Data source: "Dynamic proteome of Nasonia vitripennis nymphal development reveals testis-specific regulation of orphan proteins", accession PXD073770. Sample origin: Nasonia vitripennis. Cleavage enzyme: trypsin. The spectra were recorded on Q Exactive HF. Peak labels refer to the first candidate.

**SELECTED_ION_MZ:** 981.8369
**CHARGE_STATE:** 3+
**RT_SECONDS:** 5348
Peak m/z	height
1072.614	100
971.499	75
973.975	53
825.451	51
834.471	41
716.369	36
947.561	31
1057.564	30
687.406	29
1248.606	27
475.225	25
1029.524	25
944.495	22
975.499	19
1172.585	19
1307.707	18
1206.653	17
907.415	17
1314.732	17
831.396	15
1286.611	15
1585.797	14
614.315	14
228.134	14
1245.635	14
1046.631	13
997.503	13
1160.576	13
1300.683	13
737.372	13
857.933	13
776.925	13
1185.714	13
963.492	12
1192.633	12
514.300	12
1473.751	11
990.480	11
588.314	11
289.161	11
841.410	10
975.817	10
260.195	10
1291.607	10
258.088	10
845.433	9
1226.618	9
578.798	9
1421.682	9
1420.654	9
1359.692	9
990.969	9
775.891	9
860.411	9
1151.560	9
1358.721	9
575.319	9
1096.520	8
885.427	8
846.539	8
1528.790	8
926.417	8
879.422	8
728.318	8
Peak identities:
m/z 260.195: y2
m/z 687.406: y6
m/z 834.471: y7
m/z 947.561: y8
m/z 1046.631: y9
m/z 1206.653: y10
m/z 1307.707: y11
m/z 1585.797: y13
m/z 845.433: b8
m/z 944.495: b9
m/z 1245.635: b12
m/z 1358.721: b13
m/z 1473.751: b14
m/z 737.372: b14++
m/z 578.798: b11-H2O++
m/z 614.315: b12-H2O++
m/z 860.411: b16-H2O++
m/z 990.480: b18-NH3++
Call: TGSTLKEQVETALDYTC[Carbamidomethyl]VLFGQEILK [probable, 90%]
PTMs: carbamidomethylation on C17
Explained intensity: 26%
Bonds covered: 12 of 25
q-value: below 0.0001
Observed mass: 2942.489 Da
Stretches of unproven order: T1-Q8, E10-A12, G21-I24, L25-K26